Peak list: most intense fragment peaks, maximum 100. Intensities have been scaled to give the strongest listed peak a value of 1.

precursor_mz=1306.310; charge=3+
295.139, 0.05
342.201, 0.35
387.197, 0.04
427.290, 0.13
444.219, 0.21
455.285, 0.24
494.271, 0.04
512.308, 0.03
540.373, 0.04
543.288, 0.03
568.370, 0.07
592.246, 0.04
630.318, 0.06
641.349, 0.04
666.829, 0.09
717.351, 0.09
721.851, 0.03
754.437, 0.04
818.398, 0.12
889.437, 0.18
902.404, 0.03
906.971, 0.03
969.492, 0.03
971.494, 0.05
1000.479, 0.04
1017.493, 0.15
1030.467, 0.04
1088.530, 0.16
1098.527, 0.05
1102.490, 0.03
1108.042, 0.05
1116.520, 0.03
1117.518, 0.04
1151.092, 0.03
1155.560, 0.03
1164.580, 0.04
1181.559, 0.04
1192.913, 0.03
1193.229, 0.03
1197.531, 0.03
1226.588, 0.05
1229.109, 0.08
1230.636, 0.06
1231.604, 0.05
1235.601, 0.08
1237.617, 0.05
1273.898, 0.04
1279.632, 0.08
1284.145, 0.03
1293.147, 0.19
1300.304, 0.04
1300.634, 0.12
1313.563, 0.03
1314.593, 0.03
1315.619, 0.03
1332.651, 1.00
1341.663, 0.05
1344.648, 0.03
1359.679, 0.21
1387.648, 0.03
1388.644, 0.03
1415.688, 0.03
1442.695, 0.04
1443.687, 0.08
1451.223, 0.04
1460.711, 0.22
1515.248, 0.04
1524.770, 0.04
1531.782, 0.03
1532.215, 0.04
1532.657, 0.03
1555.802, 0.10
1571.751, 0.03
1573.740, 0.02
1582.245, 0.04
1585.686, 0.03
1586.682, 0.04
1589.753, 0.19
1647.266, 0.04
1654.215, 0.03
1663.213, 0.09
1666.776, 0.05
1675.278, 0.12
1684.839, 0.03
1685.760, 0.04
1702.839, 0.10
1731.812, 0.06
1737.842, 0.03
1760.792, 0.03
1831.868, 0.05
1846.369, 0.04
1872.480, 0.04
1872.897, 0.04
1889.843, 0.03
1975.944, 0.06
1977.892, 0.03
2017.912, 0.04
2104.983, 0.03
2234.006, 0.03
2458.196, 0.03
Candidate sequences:
* ILDILGETC(+57.02)KSEPVKEEGSELEQPFAQATSSVGPDR (99%)
Modified residues: carbamidomethylation on C9 | Matched intensity: 72% | Backbone bonds with an ion: 26 of 35 | Neutral mass: 3915.908 Da
What each peak is:
- 342.201: b3
- 387.197: y3
- 427.290: a4
- 444.219: y4
- 455.285: b4
- 540.373: a5
- 543.288: y5
- 568.370: b5
- 630.318: y6
- 666.829: y13^2+
- 717.351: y7
- 721.851: y14-H2O^2+
- 754.437: b7
- 818.398: y8
- 889.437: y9
- 906.971: b16^2+
- 971.494: b17^2+
- 1017.493: y10
- 1088.530: y11
- 1108.042: b20^2+
- 1117.518: y21^2+
- 1164.580: b21^2+
- 1181.559: y22^2+
- 1229.109: b22^2+
- 1230.636: b11
- 1235.601: y12
- 1300.304: parent-H2O^3+
- 1300.634: parent-NH3^3+
- 1315.619: y13-NH3
- 1332.651: y13
- 1341.663: b24^2+
- 1359.679: b12
- 1387.648: y26^2+
- 1442.695: y14-H2O
- 1443.687: y14-NH3
- 1460.711: y14
- 1555.802: b14
- 1571.751: y15-H2O
- 1573.740: y29-NH3^2+
- 1582.245: y29^2+
- 1589.753: y15
- 1666.776: y31-NH3^2+
- 1675.278: y31^2+
- 1684.839: y16-H2O
- 1702.839: y16
- 1731.812: y32^2+
- 1831.868: y17
- 1975.944: y19
- 2104.983: y20
- 2234.006: y21

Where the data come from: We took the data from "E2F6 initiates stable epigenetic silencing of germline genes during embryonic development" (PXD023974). Origin (species): Mus musculus. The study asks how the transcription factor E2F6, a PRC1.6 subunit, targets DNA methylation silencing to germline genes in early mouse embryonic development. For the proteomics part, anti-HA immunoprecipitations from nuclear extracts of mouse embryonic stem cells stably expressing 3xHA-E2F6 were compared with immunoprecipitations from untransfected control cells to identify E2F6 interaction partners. Conditions of this sample: strain: E14TG2a embryonic stem cells; material: nuclear extract; genotype: control (no tagged E2F6); treatment: anti-HA immunoprecipitation. Spectra were acquired on Q Exactive Plus.